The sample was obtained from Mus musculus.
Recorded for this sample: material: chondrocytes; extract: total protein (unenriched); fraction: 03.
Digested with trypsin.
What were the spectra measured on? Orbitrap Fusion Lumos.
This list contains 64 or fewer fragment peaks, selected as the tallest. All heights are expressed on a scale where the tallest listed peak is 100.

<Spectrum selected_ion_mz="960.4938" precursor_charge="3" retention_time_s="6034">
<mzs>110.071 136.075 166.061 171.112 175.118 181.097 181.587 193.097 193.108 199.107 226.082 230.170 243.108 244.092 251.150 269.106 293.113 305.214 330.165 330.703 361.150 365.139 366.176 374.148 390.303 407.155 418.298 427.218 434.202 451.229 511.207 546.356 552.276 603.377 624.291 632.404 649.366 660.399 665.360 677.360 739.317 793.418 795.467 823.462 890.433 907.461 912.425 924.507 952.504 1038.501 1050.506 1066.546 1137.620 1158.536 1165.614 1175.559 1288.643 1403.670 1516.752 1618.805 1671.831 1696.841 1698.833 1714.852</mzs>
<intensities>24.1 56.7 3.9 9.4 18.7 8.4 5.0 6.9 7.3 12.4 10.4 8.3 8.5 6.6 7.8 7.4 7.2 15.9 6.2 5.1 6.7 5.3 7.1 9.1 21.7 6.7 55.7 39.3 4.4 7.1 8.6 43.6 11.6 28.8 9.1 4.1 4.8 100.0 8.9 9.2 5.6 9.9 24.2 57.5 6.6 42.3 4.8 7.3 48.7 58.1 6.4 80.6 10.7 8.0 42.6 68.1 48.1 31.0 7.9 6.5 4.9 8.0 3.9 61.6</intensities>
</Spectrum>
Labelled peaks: y1 (175.118) | y3 (451.229) | y4 (552.276) | y5 (665.360) | y6 (793.418) | y7 (907.461) | y8 (1038.501) | y9 (1175.559) | y10 (1288.643) | y11 (1403.670) | y12 (1516.752) | y14 (1714.852) | b1 (418.298) | b2 (546.356) | b3 (603.377) | b4 (660.399) | b5 (823.462) | b6 (952.504) | b7 (1066.546) | b8 (1165.614) | y3-17 (434.202) | y7-17 (890.433) | y9-17 (1158.536) | y14-18 (1696.841) | a1 (390.303) | a4 (632.404) | a5 (795.467) | a6 (924.507) | a8 (1137.620) | int. PT-28 (171.112) | int. PT-18 (181.097) | int. PT (199.107) | int. EN-18 (226.082) | int. NQ (243.108) | int. EN (244.092) | int. IH (251.150) | int. HM (269.106) | int. YE (293.113) | int. TID (330.165) | int. DIH (366.176) | int. MNQ (374.148) | int. YEN (407.155) | int. PTID (427.218) | int. HMNQ (511.207) | int. PTIDIH (677.360) | Imm-H (110.071) | Imm-Y (136.075) | whole tag (305.214)
Potential peptides:
  [TMTpro]-IQGGYENVPTIDIHMNQITFER: high, 99%
PTMs: a TMTpro tag on the N-terminus; Elemental formula: C121[13C]7H200N32[15N]2O39S; Precursor mass error: -0.4 ppm; Bond coverage: 19 of 21; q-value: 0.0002; Stretches of unproven order: P9-T10, F20-E21